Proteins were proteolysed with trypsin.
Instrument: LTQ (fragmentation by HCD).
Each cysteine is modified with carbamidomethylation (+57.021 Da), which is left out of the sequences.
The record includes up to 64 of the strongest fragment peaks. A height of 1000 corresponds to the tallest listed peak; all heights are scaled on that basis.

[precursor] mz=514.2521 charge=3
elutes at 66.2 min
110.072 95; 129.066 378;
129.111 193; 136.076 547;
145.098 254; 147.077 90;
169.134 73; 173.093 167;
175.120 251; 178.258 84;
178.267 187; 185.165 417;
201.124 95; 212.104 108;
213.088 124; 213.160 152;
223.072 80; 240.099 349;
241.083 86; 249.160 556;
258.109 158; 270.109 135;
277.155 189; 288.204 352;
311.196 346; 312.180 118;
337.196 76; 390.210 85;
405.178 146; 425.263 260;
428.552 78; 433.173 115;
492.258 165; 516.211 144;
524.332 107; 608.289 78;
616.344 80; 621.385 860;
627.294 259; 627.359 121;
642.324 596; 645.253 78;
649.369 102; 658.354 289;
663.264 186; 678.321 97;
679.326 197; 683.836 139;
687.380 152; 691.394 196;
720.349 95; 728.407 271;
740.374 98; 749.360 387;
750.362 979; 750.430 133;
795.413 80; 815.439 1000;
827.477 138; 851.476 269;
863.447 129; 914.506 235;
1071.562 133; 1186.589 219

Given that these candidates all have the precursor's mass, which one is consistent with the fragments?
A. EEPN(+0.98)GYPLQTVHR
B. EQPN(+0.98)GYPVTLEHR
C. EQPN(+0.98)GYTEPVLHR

Selected: C, EQPN(+0.98)GYTEPVLHR.

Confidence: 98%
Peak labels:
mz,ion
110.072,H immonium
136.076,Y immonium
175.120,y1
240.099,b2-H2O
241.083,b2-NH3
258.109,b2
270.109,int. PN(+0.98)G
311.196,y5++
312.180,y2
425.263,y3
428.552,y11+++
433.173,int. PN(+0.98)GY
524.332,y4
621.385,y5
642.324,y11++
663.264,int. PN(+0.98)GYTE
750.430,y6
851.476,y7
1071.562,y9
1186.589,y10